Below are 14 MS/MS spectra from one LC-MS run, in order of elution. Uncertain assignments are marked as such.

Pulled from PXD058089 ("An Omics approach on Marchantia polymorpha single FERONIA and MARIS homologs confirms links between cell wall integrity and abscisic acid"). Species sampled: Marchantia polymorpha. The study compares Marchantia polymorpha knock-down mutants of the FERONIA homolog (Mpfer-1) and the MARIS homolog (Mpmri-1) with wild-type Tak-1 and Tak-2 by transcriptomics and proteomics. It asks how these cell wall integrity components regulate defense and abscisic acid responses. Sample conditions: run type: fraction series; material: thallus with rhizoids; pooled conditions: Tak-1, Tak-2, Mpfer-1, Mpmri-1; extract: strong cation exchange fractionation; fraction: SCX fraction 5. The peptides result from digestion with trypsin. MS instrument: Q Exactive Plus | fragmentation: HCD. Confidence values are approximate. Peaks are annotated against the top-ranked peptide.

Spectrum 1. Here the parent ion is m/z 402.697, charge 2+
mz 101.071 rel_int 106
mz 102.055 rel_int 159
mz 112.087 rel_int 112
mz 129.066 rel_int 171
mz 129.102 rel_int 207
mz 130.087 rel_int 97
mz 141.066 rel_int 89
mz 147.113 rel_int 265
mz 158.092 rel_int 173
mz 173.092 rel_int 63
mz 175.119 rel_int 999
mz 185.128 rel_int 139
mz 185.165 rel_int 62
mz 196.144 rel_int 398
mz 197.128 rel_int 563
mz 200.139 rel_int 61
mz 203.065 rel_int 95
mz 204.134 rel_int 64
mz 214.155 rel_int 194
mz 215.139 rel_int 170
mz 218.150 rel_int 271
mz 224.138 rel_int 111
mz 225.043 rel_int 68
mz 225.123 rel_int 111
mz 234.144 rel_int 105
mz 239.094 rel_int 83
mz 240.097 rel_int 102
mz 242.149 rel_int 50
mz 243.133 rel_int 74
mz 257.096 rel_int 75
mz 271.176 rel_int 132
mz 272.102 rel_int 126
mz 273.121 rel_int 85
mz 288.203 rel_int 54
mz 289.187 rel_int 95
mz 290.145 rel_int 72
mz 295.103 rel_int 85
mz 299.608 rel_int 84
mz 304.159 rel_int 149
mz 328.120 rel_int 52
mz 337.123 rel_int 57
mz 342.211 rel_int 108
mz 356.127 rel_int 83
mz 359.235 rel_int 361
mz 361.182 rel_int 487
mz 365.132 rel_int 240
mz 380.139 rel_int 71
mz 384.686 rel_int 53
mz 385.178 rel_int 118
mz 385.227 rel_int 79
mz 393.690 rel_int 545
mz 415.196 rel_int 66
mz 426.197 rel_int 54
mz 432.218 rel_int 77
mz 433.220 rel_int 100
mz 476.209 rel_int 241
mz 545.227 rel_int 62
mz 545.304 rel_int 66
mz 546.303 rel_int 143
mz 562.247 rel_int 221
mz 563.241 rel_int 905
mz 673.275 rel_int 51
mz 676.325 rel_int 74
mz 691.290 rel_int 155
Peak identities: y1 +R = 175.12 | y2 +D = 290.15 | y3 +A = 361.18 | y4 +D = 476.21 | y5 +S = 563.24 | y6 +L = 676.33 | b2 +QL = 242.15 | y1-NH3 = 158.09 | y2-NH3 = 273.12 | y5-H2O = 545.23 | b2-H2O = 224.14 | b2-NH3 = 225.12 | b4-H2O = 426.20 | a1 = 101.07 | a2 = 214.16 | precursor-H2O++ = 393.69 | internal-SD = 203.07 | R-NH3 immonium = 112.09
Interpretation: QLSDADR (prob. 0.99)
Modified residues: none
Theoretical neutral mass: 803.3773 Da

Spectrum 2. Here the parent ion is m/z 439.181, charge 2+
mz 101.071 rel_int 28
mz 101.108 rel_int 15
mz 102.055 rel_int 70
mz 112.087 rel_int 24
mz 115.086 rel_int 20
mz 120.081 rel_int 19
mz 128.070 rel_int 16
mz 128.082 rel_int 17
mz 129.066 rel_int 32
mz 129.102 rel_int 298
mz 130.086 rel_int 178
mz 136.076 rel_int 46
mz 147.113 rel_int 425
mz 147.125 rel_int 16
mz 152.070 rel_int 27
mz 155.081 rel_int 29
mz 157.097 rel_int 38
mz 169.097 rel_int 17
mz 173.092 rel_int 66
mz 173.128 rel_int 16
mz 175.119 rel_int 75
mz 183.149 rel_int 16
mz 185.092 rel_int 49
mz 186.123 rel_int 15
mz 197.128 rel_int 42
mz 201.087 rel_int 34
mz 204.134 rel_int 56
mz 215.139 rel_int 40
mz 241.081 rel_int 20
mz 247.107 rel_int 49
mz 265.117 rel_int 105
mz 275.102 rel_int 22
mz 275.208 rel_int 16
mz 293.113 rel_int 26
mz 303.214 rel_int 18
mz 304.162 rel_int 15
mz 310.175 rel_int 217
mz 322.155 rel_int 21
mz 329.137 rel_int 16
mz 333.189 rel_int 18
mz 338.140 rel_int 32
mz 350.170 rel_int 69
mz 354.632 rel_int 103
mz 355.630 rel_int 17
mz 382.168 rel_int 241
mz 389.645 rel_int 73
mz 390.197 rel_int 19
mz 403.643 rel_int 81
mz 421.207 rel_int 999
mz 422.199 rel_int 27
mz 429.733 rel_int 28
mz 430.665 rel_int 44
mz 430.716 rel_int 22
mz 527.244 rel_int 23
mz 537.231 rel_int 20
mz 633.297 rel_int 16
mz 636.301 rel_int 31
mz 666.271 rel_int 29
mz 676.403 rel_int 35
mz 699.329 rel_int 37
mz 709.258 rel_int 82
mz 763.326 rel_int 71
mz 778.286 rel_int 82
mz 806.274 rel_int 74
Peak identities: nothing assigned
Interpretation: not identified

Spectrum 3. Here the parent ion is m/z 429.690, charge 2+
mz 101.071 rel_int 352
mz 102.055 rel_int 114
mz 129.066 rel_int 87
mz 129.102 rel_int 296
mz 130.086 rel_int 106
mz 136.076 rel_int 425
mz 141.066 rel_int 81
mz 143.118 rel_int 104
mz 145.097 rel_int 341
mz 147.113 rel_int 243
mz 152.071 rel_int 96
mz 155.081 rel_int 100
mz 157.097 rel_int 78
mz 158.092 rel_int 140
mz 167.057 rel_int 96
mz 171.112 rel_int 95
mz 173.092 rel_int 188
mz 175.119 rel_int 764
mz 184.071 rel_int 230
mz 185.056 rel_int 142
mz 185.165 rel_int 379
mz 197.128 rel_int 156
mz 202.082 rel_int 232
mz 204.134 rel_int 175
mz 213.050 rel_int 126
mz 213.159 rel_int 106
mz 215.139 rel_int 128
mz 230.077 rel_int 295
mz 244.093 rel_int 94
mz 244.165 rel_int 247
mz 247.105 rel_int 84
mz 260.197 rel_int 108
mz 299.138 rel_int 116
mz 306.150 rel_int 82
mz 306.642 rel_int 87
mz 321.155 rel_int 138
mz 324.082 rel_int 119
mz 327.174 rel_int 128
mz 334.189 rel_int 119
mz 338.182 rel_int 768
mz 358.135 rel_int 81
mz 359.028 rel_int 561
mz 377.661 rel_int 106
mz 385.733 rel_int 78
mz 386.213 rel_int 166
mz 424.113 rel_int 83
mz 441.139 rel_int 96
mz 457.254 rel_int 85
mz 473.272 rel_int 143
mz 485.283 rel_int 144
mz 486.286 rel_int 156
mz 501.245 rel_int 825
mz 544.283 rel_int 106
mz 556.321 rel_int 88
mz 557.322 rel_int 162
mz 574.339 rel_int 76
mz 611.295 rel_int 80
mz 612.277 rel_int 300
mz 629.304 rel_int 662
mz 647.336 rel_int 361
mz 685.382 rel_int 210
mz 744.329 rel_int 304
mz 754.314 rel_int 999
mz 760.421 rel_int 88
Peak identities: y1 +R = 175.12 | y4 +GPG = 386.21 | y5 +A = 457.25 | y7 +DG = 629.30 | y8 +D = 744.33 | b3 +GGD = 230.08 | y1-NH3 = 158.09 | y7-H2O = 611.30 | y7-NH3 = 612.28 | y7-H2O++ = 306.15 | y7-NH3++ = 306.64 | a3 = 202.08 | internal-DGA = 244.09
Interpretation: GGDDGAGPGR (prob. 0.65)

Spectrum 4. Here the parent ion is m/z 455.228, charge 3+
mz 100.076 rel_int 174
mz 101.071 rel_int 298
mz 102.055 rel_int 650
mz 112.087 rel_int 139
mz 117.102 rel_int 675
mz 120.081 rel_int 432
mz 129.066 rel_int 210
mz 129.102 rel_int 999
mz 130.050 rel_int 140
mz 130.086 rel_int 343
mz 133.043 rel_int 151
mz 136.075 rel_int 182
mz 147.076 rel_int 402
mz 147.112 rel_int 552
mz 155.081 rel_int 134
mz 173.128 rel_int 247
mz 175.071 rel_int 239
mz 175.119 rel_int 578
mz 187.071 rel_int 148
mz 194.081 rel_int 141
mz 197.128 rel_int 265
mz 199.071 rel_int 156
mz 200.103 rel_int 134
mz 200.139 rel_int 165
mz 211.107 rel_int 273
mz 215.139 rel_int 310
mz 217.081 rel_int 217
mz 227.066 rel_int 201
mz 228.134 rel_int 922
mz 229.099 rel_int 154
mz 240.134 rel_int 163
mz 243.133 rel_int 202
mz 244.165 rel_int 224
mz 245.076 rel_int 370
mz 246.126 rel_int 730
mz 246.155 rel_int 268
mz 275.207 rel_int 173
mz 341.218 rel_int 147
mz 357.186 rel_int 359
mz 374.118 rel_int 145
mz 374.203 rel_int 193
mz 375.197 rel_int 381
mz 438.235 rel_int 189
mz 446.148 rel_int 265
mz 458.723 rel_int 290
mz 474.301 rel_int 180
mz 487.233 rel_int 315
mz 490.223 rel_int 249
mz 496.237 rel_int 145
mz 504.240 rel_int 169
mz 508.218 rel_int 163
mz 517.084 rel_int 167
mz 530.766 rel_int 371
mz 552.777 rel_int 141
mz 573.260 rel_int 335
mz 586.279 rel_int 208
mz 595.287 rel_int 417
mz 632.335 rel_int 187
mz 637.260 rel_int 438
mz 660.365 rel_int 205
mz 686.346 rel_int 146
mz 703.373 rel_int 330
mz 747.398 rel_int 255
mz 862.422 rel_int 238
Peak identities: y1 +R = 175.12 | b7 = 703.37 | b10++ +IED = 530.77 | b11++ +E = 595.29 | y8-H2O++ = 487.23 | b2-H2O = 155.08 | b7-NH3 = 686.35 | b11-H2O++ = 586.28 | E immonium = 102.06 | R-NH3 immonium = 112.09
Interpretation: ATISSRSIEDER (prob. 0.20) / EEQM(+15.99)RRELEK (prob. 0.05)
Different peptides fit this precursor.

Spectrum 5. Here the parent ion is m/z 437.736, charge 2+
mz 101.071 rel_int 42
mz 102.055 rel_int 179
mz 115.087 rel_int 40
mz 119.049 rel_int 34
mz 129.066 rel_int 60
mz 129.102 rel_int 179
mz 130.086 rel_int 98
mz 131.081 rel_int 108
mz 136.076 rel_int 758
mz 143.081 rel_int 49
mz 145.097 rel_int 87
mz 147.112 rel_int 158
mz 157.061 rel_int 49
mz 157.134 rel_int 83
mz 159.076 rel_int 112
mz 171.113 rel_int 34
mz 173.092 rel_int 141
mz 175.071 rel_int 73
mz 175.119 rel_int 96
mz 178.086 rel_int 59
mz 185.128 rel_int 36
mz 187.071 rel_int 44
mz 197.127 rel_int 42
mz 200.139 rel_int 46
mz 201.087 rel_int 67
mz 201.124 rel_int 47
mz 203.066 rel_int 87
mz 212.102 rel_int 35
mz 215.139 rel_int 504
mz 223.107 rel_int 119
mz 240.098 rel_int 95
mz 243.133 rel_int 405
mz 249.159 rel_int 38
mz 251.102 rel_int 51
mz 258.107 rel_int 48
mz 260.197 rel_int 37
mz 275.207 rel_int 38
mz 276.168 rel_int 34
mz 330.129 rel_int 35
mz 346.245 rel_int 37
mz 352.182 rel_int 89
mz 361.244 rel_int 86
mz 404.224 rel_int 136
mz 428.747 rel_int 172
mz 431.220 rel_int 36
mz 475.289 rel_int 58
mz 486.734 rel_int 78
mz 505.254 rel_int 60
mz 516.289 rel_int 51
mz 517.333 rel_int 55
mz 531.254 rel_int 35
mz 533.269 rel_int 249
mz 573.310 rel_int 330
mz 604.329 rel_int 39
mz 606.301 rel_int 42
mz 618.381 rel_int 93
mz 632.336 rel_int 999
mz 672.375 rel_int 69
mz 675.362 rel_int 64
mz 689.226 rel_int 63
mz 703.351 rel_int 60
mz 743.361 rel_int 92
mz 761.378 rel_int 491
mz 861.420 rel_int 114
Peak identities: y1 +R = 175.12 | y2 +T = 276.17 | y3 +Q = 404.22 | y4 +E = 533.27 | y5 +V = 632.34 | y6 +E = 761.38 | b2 +IE = 243.13 | y6-H2O = 743.36 | a2 = 215.14 | Q immonium = 101.07 | E immonium = 102.06
Interpretation: IEVEQTR (prob. 0.95)
Modified residues: none
Theoretical neutral mass: 873.4556 Da
Organism: Marchantia polymorpha
Looks chimeric with: YSAEGEAEEAKK, 3+, precursor 437.87. Ions: y1 = 147.11 | b2 = 251.10 | y2 = 275.21 | y3 = 346.25 | y4 = 475.29 | y5 = 604.33 | y6 = 675.36

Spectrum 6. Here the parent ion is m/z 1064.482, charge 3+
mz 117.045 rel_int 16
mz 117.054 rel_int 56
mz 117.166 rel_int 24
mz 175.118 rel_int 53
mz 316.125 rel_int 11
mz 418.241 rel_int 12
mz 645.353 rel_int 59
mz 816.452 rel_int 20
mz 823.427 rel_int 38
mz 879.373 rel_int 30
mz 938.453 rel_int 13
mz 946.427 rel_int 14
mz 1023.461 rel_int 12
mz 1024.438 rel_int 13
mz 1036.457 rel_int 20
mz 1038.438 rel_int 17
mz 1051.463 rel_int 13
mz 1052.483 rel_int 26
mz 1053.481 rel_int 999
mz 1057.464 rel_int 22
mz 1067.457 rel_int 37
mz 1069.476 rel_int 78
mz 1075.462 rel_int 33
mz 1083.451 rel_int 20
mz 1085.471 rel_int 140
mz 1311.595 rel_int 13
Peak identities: nothing assigned
Interpretation: not identified

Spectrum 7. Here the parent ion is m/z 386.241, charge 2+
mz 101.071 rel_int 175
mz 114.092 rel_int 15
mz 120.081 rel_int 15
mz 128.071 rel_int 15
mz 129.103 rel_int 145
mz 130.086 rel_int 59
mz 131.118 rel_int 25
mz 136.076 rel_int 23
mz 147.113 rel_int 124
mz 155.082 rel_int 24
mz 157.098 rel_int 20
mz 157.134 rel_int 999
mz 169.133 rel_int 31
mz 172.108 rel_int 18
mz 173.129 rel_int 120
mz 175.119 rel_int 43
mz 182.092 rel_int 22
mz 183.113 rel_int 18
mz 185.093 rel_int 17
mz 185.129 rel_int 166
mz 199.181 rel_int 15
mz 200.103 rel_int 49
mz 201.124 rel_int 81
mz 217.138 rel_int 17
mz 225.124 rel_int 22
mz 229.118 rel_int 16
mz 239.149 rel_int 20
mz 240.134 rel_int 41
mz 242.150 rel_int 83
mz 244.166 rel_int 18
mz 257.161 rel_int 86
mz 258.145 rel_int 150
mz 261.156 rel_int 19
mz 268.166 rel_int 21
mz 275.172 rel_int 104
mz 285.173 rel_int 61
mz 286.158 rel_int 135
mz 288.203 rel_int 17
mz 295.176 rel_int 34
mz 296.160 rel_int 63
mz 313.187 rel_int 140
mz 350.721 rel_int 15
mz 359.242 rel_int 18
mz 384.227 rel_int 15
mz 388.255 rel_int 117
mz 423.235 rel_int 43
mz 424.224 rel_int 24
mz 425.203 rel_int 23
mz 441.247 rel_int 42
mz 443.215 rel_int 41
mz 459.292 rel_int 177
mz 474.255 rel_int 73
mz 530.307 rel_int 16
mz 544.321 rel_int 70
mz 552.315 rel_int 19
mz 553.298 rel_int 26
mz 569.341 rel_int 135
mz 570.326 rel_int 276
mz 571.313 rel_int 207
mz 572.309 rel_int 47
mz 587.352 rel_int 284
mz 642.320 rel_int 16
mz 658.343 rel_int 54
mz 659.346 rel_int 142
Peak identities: y1 +K = 147.11 | y2 +Q = 275.17 | y3 +L = 388.26 | y4 +A = 459.29 | y5 +Q = 587.35 | y6++ +I = 350.72 | b2 +AI = 185.13 | b3 +Q = 313.19 | b4 +A = 384.23 | y1-H2O = 129.10 | y1-NH3 = 130.09 | y2-H2O = 257.16 | y2-NH3 = 258.15 | y5-NH3 = 570.33 | b3-H2O = 295.18 | b3-NH3 = 296.16 | a2 = 157.13 | internal-QA-CO = 172.11 | internal-QA = 200.10 | internal-IQ = 242.15 | internal-QALQ = 441.25 | Q immonium = 101.07
Interpretation: AIQALQK (prob. 0.95)
Modified residues: none
Theoretical neutral mass: 770.4650 Da
Organism: Marchantia polymorpha

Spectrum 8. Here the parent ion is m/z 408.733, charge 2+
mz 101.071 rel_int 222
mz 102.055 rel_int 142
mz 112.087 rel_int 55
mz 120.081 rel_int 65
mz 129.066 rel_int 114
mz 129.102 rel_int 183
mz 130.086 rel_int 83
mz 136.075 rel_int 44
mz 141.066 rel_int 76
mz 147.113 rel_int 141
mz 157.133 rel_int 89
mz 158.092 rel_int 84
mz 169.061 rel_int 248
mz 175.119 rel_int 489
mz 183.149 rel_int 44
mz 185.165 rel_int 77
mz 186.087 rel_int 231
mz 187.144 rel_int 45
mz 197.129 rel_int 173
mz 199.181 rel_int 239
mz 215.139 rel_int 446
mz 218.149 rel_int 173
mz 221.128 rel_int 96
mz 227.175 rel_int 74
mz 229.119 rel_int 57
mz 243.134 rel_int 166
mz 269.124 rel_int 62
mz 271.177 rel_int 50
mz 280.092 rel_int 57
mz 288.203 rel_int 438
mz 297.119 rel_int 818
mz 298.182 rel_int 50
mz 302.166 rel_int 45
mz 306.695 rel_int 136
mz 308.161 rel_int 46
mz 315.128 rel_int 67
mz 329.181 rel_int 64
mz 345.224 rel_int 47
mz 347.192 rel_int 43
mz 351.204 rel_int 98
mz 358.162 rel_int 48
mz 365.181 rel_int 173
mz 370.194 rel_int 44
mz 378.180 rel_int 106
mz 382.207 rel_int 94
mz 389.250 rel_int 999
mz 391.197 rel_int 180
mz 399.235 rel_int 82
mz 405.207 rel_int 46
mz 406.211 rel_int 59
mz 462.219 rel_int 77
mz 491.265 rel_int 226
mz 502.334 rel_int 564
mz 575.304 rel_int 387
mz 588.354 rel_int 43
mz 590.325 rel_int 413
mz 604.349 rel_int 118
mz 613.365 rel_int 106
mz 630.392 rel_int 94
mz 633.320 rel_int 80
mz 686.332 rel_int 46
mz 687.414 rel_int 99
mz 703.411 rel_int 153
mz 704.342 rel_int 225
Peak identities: y1 +R = 175.12 | y2 +L = 288.20 | y3 +T = 389.25 | y4 +L = 502.33 | y5 +Q = 630.39 | y6 +G = 687.41 | b3 +EGQ = 315.13 | y1-NH3 = 158.09 | y2-NH3 = 271.18 | y5-NH3 = 613.37 | y5-H2O++ = 306.70 | b2-H2O = 169.06 | b3-H2O = 297.12 | a1 = 102.06 | internal-GQ = 186.09 | internal-LT-CO = 187.14 | internal-LT-H2O = 197.13 | internal-LT = 215.14 | Q immonium = 101.07 | R-NH3 immonium = 112.09
Interpretation: EGQLTLR (prob. 0.98)
Modified residues: none
Theoretical neutral mass: 815.4501 Da

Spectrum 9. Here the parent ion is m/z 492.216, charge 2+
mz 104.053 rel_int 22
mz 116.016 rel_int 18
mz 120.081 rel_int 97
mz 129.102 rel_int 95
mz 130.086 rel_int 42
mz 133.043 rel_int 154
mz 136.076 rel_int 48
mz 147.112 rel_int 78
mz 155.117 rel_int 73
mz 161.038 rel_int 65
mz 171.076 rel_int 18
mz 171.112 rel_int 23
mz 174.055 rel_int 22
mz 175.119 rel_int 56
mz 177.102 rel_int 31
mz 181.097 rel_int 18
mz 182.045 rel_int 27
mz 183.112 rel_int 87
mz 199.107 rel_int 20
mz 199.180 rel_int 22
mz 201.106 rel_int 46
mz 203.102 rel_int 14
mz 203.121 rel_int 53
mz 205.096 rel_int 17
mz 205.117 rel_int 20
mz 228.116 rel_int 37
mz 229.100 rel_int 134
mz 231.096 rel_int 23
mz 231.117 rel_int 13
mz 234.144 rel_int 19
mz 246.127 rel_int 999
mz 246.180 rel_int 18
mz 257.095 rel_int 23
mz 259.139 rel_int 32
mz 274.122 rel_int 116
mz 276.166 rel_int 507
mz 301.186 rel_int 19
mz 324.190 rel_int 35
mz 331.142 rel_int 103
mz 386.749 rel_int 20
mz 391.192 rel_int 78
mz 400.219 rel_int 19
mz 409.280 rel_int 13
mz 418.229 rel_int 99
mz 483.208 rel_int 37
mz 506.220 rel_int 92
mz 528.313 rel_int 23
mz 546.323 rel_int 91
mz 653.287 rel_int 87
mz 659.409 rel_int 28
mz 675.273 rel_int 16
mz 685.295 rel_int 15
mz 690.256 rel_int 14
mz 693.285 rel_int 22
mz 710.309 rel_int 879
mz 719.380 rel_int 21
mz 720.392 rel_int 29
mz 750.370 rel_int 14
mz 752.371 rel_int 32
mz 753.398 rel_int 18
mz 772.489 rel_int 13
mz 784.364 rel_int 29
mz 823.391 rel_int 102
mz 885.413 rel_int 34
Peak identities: nothing assigned
Interpretation: unknown

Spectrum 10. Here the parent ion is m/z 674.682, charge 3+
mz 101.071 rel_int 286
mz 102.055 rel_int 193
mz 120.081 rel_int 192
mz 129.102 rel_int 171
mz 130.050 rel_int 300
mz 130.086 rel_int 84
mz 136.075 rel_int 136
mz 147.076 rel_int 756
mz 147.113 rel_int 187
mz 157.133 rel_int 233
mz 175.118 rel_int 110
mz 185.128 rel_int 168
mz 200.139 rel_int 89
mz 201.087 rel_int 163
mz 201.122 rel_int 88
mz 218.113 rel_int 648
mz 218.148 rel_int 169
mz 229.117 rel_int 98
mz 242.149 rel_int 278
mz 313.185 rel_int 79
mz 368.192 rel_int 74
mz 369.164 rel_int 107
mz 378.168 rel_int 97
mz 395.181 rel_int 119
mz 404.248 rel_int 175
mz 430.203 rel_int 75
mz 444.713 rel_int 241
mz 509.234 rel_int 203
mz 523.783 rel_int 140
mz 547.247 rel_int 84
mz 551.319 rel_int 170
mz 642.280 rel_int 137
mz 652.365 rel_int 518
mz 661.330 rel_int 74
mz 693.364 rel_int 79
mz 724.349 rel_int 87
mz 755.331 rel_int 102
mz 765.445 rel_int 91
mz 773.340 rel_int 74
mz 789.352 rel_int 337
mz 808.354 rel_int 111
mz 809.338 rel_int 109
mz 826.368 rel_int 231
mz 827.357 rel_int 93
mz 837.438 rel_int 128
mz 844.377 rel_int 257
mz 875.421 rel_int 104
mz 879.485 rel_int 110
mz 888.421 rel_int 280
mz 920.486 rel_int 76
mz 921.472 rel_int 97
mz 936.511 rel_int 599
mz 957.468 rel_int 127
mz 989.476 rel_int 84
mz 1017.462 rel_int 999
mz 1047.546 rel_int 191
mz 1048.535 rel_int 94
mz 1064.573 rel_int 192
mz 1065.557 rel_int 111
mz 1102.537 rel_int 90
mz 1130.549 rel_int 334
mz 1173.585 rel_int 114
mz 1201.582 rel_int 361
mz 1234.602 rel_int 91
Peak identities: nothing assigned
Interpretation: none found
Several fragments fit a peptide of similar m/z: ALGATVLITDTM(+15.99)K, 2+, precursor 675.37. Ions: y1 = 147.11 | b2 = 185.13 | b3 = 242.15 | b4 = 313.19 | y6 = 724.35 | y7 = 837.44 | y8 = 936.51

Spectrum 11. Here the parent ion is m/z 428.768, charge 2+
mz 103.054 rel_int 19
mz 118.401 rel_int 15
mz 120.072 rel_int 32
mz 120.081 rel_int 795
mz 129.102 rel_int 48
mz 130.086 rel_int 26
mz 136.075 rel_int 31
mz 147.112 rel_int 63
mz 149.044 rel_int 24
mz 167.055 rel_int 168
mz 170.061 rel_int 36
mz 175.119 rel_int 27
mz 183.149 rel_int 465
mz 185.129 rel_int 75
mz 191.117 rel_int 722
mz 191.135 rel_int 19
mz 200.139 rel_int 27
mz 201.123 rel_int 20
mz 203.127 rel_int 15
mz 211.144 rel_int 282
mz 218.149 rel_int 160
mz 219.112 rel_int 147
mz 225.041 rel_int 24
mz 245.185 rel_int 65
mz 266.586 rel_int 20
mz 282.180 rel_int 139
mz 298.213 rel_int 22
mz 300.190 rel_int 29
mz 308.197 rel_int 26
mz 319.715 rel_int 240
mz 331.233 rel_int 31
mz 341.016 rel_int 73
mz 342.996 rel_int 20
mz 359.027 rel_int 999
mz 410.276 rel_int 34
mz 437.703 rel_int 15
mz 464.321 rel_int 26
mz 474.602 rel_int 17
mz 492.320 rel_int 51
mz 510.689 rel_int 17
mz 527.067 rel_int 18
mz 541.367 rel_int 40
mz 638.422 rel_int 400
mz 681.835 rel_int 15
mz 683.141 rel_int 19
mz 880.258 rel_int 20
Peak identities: y1 +K = 147.11 | y2 +A = 218.15 | y3 +L = 331.23 | y5 +IP = 541.37 | y6 +P = 638.42 | y6++ = 319.72 | b2 +AF = 219.11 | y1-H2O = 129.10 | y1-NH3 = 130.09 | y2-H2O = 200.14 | y2-NH3 = 201.12 | y4-H2O = 410.28 | a2 = 191.12 | internal-PI-CO = 183.15 | internal-LA = 185.13 | internal-PI = 211.14 | internal-PLA = 282.18 | internal-PIP = 308.20 | internal-PIPLA = 492.32 | F immonium = 120.08
Interpretation: AFPIPLAK (prob. 0.85)
Modified residues: none
Theoretical neutral mass: 855.5218 Da
Organism: Marchantia polymorpha

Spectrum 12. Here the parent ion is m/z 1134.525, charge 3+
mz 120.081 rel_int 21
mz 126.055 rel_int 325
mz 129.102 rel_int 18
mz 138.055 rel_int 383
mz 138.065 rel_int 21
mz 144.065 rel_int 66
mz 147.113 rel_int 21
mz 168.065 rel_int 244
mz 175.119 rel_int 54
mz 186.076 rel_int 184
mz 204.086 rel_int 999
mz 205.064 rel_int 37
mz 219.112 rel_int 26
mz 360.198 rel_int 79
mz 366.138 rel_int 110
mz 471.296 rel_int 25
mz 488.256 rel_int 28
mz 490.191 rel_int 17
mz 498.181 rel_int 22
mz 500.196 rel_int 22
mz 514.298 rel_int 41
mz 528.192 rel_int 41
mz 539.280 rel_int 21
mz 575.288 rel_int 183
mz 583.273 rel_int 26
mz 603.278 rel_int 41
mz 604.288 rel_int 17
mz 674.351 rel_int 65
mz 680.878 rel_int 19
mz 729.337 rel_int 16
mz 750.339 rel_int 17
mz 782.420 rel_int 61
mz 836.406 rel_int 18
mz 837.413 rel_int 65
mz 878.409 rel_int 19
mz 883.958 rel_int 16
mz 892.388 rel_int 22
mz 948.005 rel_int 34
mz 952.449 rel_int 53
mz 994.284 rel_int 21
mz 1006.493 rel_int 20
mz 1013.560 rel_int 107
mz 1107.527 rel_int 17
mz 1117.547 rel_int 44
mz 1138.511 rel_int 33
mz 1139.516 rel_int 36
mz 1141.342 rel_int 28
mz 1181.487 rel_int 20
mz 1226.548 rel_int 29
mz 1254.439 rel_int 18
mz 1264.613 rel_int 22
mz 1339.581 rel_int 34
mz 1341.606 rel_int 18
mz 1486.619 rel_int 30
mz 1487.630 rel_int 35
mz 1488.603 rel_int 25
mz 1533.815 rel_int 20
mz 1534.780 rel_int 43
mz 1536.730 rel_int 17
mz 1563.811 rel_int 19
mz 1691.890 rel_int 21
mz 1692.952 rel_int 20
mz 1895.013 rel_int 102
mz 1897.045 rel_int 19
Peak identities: nothing assigned
Interpretation: unassigned

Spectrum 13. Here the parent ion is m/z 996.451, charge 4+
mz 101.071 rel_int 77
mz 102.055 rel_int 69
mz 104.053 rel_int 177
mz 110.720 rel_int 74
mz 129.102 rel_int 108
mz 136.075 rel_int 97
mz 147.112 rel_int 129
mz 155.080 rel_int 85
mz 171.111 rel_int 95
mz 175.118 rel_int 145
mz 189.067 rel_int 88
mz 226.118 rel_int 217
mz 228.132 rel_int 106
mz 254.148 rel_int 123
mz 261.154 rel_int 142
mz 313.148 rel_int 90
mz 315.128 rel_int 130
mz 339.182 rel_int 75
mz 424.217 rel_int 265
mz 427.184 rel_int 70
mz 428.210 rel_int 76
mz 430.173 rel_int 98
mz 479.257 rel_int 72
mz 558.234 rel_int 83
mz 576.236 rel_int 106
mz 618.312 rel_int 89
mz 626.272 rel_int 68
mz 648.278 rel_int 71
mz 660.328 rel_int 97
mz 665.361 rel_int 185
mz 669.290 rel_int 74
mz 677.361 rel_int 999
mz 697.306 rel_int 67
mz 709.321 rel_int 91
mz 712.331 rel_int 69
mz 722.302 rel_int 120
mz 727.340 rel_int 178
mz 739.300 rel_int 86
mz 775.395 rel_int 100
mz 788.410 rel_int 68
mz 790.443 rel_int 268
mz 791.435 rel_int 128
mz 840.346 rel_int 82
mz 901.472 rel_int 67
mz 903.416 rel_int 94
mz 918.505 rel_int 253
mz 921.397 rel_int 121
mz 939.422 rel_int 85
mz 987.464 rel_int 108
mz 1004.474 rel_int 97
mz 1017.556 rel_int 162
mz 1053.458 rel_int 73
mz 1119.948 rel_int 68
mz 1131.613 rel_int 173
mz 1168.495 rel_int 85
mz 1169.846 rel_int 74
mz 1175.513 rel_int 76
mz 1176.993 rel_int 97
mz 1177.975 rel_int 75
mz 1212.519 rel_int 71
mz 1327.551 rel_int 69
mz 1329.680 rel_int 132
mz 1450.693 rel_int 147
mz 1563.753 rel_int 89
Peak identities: nothing assigned
Interpretation: none found

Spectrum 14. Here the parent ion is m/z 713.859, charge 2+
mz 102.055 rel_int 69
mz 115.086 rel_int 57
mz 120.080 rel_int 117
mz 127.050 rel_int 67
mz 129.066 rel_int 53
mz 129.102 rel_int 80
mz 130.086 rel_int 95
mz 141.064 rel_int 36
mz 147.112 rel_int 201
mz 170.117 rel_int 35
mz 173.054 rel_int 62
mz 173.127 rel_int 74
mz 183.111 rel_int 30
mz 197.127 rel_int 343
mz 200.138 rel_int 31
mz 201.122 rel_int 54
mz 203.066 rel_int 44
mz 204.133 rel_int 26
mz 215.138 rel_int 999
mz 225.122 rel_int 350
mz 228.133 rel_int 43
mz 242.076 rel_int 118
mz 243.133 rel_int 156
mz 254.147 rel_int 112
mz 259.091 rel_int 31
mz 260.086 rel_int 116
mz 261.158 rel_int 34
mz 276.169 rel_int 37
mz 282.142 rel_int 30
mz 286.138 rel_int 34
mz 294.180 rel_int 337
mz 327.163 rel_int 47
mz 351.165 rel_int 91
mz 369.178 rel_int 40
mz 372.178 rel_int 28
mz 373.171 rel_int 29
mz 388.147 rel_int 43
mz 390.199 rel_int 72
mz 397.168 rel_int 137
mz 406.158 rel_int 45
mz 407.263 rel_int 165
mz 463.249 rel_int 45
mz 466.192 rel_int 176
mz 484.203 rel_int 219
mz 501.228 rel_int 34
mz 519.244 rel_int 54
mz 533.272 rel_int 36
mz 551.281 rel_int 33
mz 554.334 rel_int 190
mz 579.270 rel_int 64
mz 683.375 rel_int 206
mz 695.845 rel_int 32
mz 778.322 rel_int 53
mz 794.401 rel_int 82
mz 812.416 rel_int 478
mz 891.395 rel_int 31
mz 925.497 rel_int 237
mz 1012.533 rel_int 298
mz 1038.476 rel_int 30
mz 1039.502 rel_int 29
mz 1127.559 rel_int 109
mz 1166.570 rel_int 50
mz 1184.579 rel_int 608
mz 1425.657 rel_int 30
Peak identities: nothing assigned
Interpretation: no confident match